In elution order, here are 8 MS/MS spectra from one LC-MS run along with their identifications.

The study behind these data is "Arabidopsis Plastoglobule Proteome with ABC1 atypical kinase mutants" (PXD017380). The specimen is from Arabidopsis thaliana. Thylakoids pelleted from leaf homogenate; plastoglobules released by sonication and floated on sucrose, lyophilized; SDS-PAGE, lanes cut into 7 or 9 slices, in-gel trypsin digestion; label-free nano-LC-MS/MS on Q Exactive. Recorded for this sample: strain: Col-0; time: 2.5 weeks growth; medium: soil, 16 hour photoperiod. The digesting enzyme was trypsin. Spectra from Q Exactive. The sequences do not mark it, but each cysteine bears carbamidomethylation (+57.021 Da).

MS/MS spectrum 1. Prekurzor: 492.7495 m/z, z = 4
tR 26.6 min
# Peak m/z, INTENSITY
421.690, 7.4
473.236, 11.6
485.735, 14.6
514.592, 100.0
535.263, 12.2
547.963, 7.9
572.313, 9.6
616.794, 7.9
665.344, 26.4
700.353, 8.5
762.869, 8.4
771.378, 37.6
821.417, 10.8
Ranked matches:
  NNVVPDHNQHIQVYYK - strong
PTMs: none
Bond coverage: 5 of 15
Ion assignments: 473.236 y3; 514.592 y12+++; 572.313 y4; 665.344 y10++; 700.353 y5; 762.869 y12-NH3++; 771.378 y12++

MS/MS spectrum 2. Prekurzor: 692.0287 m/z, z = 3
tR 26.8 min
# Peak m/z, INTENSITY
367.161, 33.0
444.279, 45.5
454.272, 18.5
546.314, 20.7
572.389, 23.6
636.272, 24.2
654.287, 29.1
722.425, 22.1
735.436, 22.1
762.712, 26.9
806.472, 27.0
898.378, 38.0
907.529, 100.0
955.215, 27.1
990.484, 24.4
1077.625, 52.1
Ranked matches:
  HPTGSSSPM(ox)VGITAYKPLSK - strong
PTMs: oxidation on M9
Bond coverage: 7 of 19
Ion assignments: 367.161 b8-H2O++; 444.279 y4; 454.272 y8++; 636.272 b7-H2O; 654.287 b7; 735.436 y6; 806.472 y7; 898.378 b9; 907.529 y8; 1077.625 y10

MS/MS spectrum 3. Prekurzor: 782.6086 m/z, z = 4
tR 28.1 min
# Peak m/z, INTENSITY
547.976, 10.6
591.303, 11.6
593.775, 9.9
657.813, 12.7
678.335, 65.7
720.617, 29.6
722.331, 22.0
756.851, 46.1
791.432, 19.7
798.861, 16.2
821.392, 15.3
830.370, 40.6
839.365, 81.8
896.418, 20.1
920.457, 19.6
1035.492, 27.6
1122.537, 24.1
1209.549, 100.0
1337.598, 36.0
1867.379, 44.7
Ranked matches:
  KQEM(ox)HSLTSQQESM(ox)IQSSDEISSDEIK - strong
PTMs: oxidation on M4 and oxidation on M14
Bond coverage: 11 of 26
Ion assignments: 591.303 y5; 593.775 b10++; 657.813 b11++; 678.335 y6; 722.331 b12++; 756.851 b13-H2O++; 830.370 b14-H2O++; 839.365 b14++; 920.457 y8; 1035.492 y9; 1122.537 y10; 1209.549 y11; 1337.598 y12

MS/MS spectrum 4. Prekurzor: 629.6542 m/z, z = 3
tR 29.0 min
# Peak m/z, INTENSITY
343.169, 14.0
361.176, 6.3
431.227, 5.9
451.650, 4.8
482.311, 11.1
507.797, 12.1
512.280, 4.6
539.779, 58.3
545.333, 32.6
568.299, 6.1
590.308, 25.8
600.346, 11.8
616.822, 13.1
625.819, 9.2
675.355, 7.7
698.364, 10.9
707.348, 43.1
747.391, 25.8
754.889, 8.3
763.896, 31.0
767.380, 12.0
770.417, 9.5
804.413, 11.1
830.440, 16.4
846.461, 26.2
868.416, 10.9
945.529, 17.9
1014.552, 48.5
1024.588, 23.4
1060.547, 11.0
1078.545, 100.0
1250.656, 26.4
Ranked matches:
  SSSVLYATPLSM(ox)KEETK - strong
PTMs: oxidation on M12
Bond coverage: 6 of 16
Ion assignments: 343.169 b4-H2O; 361.176 b4; 539.779 y9++; 590.308 y10++; 616.822 y11-H2O++; 625.819 y11++; 675.355 y12-CH4SO++; 707.348 y12++; 754.889 y13-H2O++; 763.896 y13++; 804.413 y14-H2O++; 868.416 y7; 1014.552 y9-CH4SO; 1060.547 y9-H2O; 1078.545 y9; 1250.656 y11

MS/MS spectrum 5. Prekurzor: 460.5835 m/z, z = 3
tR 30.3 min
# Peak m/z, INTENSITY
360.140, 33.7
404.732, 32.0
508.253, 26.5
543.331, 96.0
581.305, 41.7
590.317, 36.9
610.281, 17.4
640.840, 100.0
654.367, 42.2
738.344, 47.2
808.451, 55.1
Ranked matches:
  VTEELHQPWLK - strong
PTMs: none
Bond coverage: 4 of 10
Ion assignments: 360.140 internal-TEE; 404.732 y6++; 508.253 internal-ELHQ; 543.331 y4; 581.305 y9-H2O++; 590.317 y9++; 640.840 y10++; 654.367 y5-NH3; 808.451 y6

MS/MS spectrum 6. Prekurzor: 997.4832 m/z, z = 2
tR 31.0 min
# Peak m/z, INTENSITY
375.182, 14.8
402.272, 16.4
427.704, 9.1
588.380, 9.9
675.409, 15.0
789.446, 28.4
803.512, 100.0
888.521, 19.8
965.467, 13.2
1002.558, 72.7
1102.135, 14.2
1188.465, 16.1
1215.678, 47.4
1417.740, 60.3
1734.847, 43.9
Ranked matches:
  LM(ox)NSDSDNVNVNSSVAALK - strong
PTMs: oxidation on M2
Bond coverage: 8 of 18
Ion assignments: 402.272 y4; 588.380 y6; 675.409 y7; 789.446 y8; 888.521 y9; 1002.558 y10; 1215.678 y12; 1417.740 y14

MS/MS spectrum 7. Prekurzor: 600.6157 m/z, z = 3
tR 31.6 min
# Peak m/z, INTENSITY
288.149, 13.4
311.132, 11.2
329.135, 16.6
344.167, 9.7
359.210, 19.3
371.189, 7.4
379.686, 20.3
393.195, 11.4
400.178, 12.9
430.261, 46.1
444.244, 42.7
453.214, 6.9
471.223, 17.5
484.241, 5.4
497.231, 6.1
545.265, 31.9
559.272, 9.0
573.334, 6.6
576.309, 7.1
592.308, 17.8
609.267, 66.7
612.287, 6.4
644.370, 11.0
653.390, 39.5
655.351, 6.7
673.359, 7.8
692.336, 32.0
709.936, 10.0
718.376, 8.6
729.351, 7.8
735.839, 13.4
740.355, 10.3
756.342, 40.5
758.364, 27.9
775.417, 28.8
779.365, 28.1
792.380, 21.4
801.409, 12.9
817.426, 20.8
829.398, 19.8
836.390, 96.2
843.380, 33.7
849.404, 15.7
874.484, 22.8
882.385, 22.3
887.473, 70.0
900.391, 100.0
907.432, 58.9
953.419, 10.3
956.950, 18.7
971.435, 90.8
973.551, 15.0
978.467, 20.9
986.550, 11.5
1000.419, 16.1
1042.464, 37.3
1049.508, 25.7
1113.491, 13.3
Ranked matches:
  SSLAAEQAAAGSFDTAM(ox)R - very strong
PTMs: oxidation on M17
Bond coverage: 9 of 17
Ion assignments: 393.195 y3; 545.265 y5-CH4SO; 559.272 b6; 609.267 y5; 612.287 y12-H2O++; 692.336 y6-CH4SO; 740.355 b8-H2O; 756.342 y6; 758.364 b8; 779.365 y7-CH4SO; 801.409 a9; 829.398 b9; 836.390 y8-CH4SO; 843.380 y7; 882.385 y8-H2O; 900.391 y8; 907.432 y9-CH4SO; 953.419 y9-H2O; 971.435 y9; 978.467 y10-CH4SO; 1042.464 y10; 1049.508 y11-CH4SO; 1113.491 y11

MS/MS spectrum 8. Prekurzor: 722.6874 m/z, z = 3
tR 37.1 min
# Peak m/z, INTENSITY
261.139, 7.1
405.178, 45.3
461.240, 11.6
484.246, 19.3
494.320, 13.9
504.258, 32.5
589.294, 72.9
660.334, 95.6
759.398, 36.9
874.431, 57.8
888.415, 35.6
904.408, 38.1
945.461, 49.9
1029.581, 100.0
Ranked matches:
  FQEVPETGVSFADVAGADQAK - strong
PTMs: none
Bond coverage: 8 of 20
Ion assignments: 405.178 b3; 461.240 y4; 484.246 internal-PETGV; 589.294 y6; 660.334 y7; 759.398 y8; 874.431 y9; 888.415 b8; 945.461 y10